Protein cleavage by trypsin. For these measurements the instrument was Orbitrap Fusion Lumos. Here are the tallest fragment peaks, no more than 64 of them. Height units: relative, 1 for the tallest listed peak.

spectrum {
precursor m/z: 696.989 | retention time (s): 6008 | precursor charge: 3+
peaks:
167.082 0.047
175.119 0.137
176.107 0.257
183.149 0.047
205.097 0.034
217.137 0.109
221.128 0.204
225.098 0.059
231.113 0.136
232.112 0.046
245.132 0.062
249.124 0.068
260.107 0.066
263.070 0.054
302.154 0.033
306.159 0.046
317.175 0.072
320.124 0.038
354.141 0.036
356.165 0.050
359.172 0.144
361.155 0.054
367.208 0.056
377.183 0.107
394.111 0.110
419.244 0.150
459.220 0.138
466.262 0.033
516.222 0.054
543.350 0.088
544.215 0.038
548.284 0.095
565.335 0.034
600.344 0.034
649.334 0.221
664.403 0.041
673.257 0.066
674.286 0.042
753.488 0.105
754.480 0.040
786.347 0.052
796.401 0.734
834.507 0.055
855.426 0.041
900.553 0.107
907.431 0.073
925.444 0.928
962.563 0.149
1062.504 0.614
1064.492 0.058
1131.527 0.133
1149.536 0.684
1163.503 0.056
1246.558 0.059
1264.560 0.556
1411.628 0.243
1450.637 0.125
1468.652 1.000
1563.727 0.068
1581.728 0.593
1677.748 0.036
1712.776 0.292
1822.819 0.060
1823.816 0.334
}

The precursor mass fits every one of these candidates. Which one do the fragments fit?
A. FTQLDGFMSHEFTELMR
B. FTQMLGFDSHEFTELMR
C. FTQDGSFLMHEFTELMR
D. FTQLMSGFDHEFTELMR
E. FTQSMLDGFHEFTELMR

It is B, FTQMLGFDSHEFTELMR. A count of matched b and y ions gives 12 for A, 16 for B, 11 for C, 12 for D and 11 for E.

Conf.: confident
Peak assignments:
* 175.119 = y1
* 205.097 = internal-GF
* 217.137 = internal-ML-28
* 221.128 = a2
* 225.098 = internal-SH
* 231.113 = b2-18
* 232.112 = internal-QM-28
* 245.132 = internal-ML
* 249.124 = b2
* 260.107 = internal-QM
* 302.154 = internal-MLG
* 306.159 = y2
* 320.124 = internal-GFD
* 354.141 = internal-SHE
* 359.172 = b3-18
* 361.155 = internal-TQM
* 377.183 = b3
* 419.244 = y3
* 548.284 = y4
* 649.334 = y5
* 796.401 = y6
* 907.431 = y7-18
* 925.444 = y7
* 1062.504 = y8
* 1131.527 = y9-18
* 1149.536 = y9
* 1246.558 = y10-18
* 1264.560 = y10
* 1411.628 = y11
* 1450.637 = y12-18
* 1468.652 = y12
* 1563.727 = y13-18
* 1581.728 = y13
* 1712.776 = y14
* 1822.819 = y15-18
* 1823.816 = y15-17